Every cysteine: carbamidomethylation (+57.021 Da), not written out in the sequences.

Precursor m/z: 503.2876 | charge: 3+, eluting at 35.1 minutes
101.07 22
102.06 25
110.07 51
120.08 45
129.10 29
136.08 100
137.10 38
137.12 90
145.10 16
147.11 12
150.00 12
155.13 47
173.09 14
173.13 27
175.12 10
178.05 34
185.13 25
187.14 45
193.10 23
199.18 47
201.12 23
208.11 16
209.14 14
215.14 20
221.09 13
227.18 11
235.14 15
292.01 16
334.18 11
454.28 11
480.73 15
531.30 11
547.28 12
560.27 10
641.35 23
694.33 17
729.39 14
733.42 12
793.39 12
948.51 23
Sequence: ILGYINTGK[+8.0142]QEGAK[+8.0142] [favoured, 70%]
Matched peaks:
y1 155.13
y7 733.42
y9 948.51
y10++ 531.30
y12++ 641.35
b2 227.18
y1-H2O 137.12
y2-NH3 209.14
a2 199.18
LGY internal 334.18
immonium Q 101.07
immonium E 102.06
immonium Y 136.08

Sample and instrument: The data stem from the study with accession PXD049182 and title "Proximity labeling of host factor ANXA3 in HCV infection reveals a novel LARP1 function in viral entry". Recorded for this sample: organism: Homo sapiens; hepatitis C virus; strain: Huh7.5; material: cell lysate streptavidin pull-down; extract: biotinylated proteins, streptavidin enrichment, in-gel trypsin digest. Digested with trypsin. Spectra from Q Exactive, fragmentation method HCD.